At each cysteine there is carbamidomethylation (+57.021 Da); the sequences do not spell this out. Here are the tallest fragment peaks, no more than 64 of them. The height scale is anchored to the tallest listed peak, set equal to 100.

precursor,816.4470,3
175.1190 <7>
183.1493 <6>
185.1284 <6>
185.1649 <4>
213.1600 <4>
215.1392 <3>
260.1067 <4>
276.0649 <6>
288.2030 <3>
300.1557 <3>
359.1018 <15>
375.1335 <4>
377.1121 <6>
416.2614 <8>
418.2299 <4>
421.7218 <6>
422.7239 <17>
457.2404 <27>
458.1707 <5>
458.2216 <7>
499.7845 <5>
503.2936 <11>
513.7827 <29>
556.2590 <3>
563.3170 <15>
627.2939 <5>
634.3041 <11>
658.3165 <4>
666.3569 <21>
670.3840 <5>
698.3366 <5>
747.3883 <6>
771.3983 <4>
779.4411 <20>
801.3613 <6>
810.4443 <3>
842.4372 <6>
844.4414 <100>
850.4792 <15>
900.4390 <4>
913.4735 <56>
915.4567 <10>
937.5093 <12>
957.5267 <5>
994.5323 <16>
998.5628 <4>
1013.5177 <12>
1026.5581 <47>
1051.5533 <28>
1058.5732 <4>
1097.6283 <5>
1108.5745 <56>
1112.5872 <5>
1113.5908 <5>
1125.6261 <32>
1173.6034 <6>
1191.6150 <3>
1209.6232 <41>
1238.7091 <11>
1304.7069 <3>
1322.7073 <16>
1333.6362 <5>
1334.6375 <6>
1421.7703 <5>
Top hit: VGRTEDIAAIVLTGGGSALYSGAIR
Certainty: very strong, 99%
Modified residues: none
Formula: C106H179N31O35
Monoisotopic mass: 2446.3180 Da
Mass error: +0.5 ppm
Explained intensity: 65%
Cleavages seen: 18 of 24
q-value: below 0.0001
Protein's organism: Cupriavidus necator
Residues the ladder does not order: V1-D6, G22-A23
Identified fragments: 175.1190 -> y1 | 185.1649 -> IV-CO internal | 213.1600 -> IV internal | 215.1392 -> LT internal | 288.2030 -> y2 | 416.2614 -> y4 | 421.7218 -> b8++ | 457.2404 -> b9++ | 503.2936 -> y5 | 513.7827 -> b10++ | 563.3170 -> b11++ | 658.3165 -> b6 | 666.3569 -> y6 | 670.3840 -> b13++ | 771.3983 -> b7 | 779.4411 -> y7 | 810.4443 -> prec-H2O+++ | 842.4372 -> b8 | 850.4792 -> y8 | 913.4735 -> b9 | 937.5093 -> y9 | 994.5323 -> y10 | 998.5628 -> a10 | 1026.5581 -> b10 | 1051.5533 -> y11 | 1097.6283 -> a11 | 1108.5745 -> y12 | 1125.6261 -> b11 | 1191.6150 -> y13-H2O | 1209.6232 -> y13 | 1238.7091 -> b12 | 1304.7069 -> y14-H2O | 1322.7073 -> y14 | 1421.7703 -> y15
Probably co-isolated: IADSALDEVVVCDTIPLSEEAAK/3 at m/z 815.74, with 185.1284 -> b2 | 300.1557 -> b3 | 418.2299 -> y4 | 458.2216 -> b5 | 634.3041 -> y6 | 747.3883 -> y7 | 844.4414 -> y8 | 957.5267 -> y9 | 1013.5177 -> b10 | 1058.5732 -> y10 | 1112.5872 -> b11 | 1173.6034 -> y11 | 1333.6362 -> y12

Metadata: The biological material was derived from Cupriavidus necator H16. The sample: strain: H16 (DSM 428); genome: GCA_000009285.2; material: whole cells; setting: chemostat steady state; medium: minimal medium, ammonium limitation (fructose carbon source); dilution rate: 0.20 per hour. Protein cleavage by trypsin. Note that the data were acquired on Q Exactive HF with HCD fragmentation.